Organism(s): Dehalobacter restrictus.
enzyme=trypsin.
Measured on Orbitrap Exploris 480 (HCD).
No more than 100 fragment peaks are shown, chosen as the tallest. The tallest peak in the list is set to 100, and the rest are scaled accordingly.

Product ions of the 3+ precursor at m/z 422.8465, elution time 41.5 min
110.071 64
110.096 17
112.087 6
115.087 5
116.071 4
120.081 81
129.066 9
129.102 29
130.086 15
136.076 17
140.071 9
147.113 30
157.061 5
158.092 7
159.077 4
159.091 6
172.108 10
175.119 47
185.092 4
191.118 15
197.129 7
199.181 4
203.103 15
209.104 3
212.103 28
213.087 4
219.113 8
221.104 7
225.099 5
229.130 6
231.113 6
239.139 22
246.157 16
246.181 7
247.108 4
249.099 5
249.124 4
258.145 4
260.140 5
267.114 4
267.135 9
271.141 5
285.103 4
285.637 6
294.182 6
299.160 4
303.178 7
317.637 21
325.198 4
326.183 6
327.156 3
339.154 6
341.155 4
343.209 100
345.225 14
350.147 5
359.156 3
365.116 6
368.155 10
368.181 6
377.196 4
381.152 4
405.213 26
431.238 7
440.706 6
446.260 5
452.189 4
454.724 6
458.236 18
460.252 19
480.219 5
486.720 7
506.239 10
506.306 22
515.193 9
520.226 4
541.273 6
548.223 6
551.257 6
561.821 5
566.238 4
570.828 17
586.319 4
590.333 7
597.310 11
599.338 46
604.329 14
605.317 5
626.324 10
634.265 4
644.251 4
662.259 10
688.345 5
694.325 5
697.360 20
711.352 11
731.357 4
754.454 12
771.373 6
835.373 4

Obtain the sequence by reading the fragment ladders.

Neutral precursor mass: 1265.518 Da, from m/z 422.8465 at charge 3+.

y ladder (C-terminus first), start = water + proton (19.018):
y1 175.119: +156.101 = R
y2 246.157: +71.038 = A
y3 343.209: +97.052 = P
y4 458.236: +115.027 = D
Between the last y ion and the whole peptide (MH+): 808.29 = a gap that this step does not resolve

b series read N-terminus first; origin at a proton (1.007):
b 368.155: +367.148 = a gap that this step does not resolve
b 515.193: +147.038 = M(+15.99)
b 662.259: +147.066 = F

Across the two ladders, b 662.259 to the complement of y 458.236: 147.04 = M(+15.99)

The steps fix [367.148 Da]M[Oxidation]FM[Oxidation]DPAR, where a mass stands for residues that they leave open.

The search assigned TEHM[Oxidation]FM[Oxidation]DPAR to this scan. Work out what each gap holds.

367.148 Da is TEH, whose residues add up to 367.149.
Total: 1265.517 Da calculated, 1265.518 Da from the precursor.

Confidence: 99%
Annotated peaks: Imm-H = 110.071 | Imm-R-NH3 = 112.087 | Imm-F = 120.081 | y1-NH3 = 158.092 | y3(2+) = 172.108 | y1 = 175.119 | a2 = 203.103 | b2-H2O = 213.087 | y2-NH3 = 229.130 | y2 = 246.157 | y3-H2O = 325.198 | y3-NH3 = 326.183 | y3 = 343.209 | b3-H2O = 350.147 | b3 = 368.155 | y4 = 458.236 | b4 = 515.193 | y5-CH4SO = 541.273 | a5 = 634.265 | b5-H2O = 644.251 | b5 = 662.259 | y6-CH4SO = 688.345 | y7-CH4SO = 835.373